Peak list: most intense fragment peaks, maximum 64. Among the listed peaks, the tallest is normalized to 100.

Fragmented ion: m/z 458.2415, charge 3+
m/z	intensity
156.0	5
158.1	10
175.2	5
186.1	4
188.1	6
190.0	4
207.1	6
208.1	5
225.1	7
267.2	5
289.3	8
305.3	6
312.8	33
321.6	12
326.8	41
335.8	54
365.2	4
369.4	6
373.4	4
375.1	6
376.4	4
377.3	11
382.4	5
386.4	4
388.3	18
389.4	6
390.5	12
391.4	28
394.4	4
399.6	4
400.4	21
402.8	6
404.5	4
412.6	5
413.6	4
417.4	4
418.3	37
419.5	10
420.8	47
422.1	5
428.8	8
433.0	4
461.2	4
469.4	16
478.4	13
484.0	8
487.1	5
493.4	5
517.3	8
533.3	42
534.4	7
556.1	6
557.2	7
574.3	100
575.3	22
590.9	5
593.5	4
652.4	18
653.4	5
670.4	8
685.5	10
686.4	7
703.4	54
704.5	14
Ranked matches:
1) (itraq8)-IN(deam)HEGEVNR, probability 0.99
Mods: an iTRAQ 8-plex tag on the N-terminus and deamidation on N2; Theoretical neutral mass: 1371.7049 Da; Precursor mass error: -1.7 ppm; Matched intensity: 65%; Cleavages seen: 7 of 8; Protein: Histone-binding protein RBBP7 (Rbbp7, Q71UF4); Protein positions: 120-128; Residues whose order the peaks leave open: V7-N8
Peaks accounted for: 158.1 y1-NH3, 175.2 y1, 335.8 b3^2, 388.3 y3, 389.4 y3+i, 391.4 b4-H2O^2, 400.4 b4^2, 418.3 b1, 419.5 b1+i, 420.8 y7^2, 428.8 b5^2, 469.4 y8-H2O^2, 478.4 y8^2, 493.4 b6^2, 517.3 y4, 533.3 b2, 534.4 b2+i, 574.3 y5, 575.3 y5+i, 652.4 b3-H2O, 670.4 b3, 703.4 y6, 704.5 y6+i

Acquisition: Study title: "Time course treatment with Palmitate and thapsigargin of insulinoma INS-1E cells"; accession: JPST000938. Sample source (organism): Rattus rattus. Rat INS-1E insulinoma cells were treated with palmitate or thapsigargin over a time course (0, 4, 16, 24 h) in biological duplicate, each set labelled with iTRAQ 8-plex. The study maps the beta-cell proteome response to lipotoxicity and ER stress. Sample details: material: INS-1E insulinoma cells; strain: INS-1E. Proteins were proteolysed with trypsin. Peptides were fragmented with CID and the spectra were recorded on LTQ Orbitrap Velos. Fragments were measured at unit resolution, so match them within 0.5 m/z.